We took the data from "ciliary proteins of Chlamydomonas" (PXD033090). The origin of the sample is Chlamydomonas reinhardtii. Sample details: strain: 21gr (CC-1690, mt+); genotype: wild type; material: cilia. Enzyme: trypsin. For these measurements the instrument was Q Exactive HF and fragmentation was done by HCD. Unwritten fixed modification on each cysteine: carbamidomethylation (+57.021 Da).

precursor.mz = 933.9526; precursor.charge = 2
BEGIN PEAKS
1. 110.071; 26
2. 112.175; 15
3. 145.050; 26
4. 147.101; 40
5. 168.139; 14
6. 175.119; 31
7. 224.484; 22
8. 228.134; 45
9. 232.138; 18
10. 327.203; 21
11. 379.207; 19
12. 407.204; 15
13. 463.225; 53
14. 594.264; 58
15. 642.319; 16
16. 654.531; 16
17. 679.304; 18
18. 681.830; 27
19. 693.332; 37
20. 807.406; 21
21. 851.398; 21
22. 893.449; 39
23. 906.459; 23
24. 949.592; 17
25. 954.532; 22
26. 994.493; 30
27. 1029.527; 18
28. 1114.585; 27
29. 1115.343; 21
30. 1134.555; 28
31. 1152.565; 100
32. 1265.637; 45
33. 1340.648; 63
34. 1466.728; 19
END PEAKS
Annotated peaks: 175.119 [y1+ +R]; 232.138 [y2+ +G]; 463.225 [y5+ +GSS]; 594.264 [y6+ +M]; 693.332 [y7+ +V]; 893.449 [y9+ +SL]; 994.493 [y10+ +T]; 1152.565 [y12+ +GT]; 1265.637 [y13+ +L]; 1466.728 [y16+ +GGS]; 1134.555 [y12-H2O+]
Interpretation: GTAGGGGGSLGTTSLVMGSSGR
Confidence: 0.90
Calculated monoisotopic mass: 1865.8901 Da
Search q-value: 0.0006
Taxon: Chlamydomonas reinhardtii